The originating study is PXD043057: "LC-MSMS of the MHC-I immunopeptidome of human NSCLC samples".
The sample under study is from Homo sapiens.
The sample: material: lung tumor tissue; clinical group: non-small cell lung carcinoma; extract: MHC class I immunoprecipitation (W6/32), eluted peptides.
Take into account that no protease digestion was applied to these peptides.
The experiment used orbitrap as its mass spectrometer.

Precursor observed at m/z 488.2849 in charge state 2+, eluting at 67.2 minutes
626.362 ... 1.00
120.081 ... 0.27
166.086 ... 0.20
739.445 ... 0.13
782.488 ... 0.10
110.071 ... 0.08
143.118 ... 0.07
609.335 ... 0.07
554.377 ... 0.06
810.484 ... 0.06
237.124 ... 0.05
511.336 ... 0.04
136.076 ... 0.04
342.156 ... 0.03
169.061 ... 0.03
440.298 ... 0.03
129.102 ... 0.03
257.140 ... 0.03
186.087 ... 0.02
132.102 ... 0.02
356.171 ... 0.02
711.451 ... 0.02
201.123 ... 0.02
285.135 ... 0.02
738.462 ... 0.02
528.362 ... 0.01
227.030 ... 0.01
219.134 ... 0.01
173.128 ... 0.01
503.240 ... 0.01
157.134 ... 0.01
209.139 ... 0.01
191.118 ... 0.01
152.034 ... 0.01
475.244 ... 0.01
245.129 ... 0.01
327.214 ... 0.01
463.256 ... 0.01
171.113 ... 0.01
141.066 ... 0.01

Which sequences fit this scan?
1. RVALADIAF: firm, 99%

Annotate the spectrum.
immonium F = 120.08, internal VA-CO = 143.12, y1 = 166.09, internal VA = 171.11, y2 = 237.12, b3 = 327.21, b4 = 440.30, b5 = 511.34, b6-NH3 = 609.34, b6 = 626.36, a7 = 711.45, b7 = 739.45, a8 = 782.49, b8 = 810.48

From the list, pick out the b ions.
b3, b4, b5, b6, b7 and b8.

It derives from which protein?
Mediator of RNA polymerase II transcription subunit 16 (MED16, Q9Y2X0), residues 212 to 220.